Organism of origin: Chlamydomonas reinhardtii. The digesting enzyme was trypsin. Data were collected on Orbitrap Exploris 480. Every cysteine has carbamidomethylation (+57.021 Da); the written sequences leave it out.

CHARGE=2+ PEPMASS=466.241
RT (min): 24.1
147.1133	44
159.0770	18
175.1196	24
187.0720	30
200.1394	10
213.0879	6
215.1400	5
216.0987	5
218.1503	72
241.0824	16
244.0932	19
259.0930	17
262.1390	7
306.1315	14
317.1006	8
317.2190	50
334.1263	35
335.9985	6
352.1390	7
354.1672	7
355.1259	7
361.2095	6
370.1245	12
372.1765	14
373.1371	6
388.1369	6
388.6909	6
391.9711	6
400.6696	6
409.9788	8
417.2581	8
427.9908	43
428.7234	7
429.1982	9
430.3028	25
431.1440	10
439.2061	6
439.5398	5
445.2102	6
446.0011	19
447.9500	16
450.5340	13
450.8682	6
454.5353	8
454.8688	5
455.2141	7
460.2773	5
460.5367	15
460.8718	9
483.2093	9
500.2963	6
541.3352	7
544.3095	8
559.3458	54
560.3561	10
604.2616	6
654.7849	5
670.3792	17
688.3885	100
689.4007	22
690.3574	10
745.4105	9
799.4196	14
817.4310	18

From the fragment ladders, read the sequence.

The precursor ion at m/z 466.241 carries charge 2+, so its neutral mass is 930.467 Da.

y ladder from the C-terminus, baseline water + proton = 19.018:
y1 147.1133: +128.0955 = K
y2 218.1503: +71.0370 = A
y3 317.2190: +99.0687 = V
y4 430.3028: +113.0838 = L/I
y5 559.3458: +129.0430 = E
y6 688.3885: +129.0427 = E
y7 817.4310: +129.0425 = E
From the final y ion to the full peptide (MH+): 114.04 = tentatively N, or G + G

With a proton (1.007) as the starting point, the b ladder from the N-terminus reads:
b? 244.0932: +243.0859 = a gap that may be D + Q, or E + N, or G + W (this step gives no order)
b? 373.1371: +129.0439 = E

Putting the steps together: <gap 114.04>EEELVAK. This is not a full sequence. L = Leu or Ile.

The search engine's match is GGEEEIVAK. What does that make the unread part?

The gap of 114.04 is GG, calculated 114.043.
The peptide's calculated mass is 930.466 Da.

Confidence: high, 99%
Interpreted peaks:
147.1133,y1
159.0770,int(GE-CO)
187.0720,int(GE)
200.1394,y2-H2O
216.0987,a3
218.1503,y2
241.0824,int(EE-H2O)
244.0932,b3
259.0930,int(EE)
317.2190,y3
354.1672,int(EEI-H2O)
355.1259,b4-H2O
370.1245,int(EEE-H2O)
372.1765,int(EEI)
373.1371,b4
388.1369,int(EEE)
428.7234,y8-H2O++
430.3028,y4
541.3352,y5-H2O
559.3458,y5
670.3792,y6-H2O
688.3885,y6
799.4196,y7-H2O
817.4310,y7